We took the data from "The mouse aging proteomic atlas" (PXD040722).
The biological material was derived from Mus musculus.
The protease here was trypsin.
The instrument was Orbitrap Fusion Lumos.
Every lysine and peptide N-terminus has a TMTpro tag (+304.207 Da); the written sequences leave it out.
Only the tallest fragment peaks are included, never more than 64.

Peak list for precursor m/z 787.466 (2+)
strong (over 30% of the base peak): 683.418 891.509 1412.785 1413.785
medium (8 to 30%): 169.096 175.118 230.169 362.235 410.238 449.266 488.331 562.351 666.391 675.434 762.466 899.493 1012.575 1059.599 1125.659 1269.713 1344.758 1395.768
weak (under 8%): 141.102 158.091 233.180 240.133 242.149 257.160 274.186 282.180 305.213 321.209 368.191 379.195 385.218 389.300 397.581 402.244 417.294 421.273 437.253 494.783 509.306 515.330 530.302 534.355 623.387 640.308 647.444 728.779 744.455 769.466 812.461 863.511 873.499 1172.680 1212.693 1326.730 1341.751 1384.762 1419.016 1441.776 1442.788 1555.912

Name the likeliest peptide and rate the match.
GSLLSEPAIQVR
Certainty: very high

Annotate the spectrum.
175.118 y1 +R, 274.186 y2 +V, 402.244 y3 +Q, 515.330 y4 +I, 683.418 y6 +PA, 812.461 y7 +E, 899.493 y8 +S, 1012.575 y9 +L, 1125.659 y10 +L, 1212.693 y11 +S, 362.235 b1 +G, 449.266 b2 +S, 562.351 b3 +L, 675.434 b4 +L, 762.466 b5 +S, 891.509 b6 +E, 1059.599 b8 +PA, 1172.680 b9 +I, 158.091 y1-17, 257.160 y2-17, 385.218 y3-17, 666.391 y6-17, 744.455 b5-18, 873.499 b6-18, 421.273 a2, 534.355 a3, 863.511 a6, 141.102 int PA-28, 169.096 int PA, 242.149 int IQ, 282.180 int PAI, 410.238 int PAIQ, 509.306 int PAIQV, 305.213 tag ion

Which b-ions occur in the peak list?
b1, b2, b3, b4, b5, b6, b8 and b9.

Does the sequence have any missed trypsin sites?
Missed sites: 0.

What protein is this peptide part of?
Kinesin family member 13B (Kif13b, A0A286YCV9), residues 731 to 742.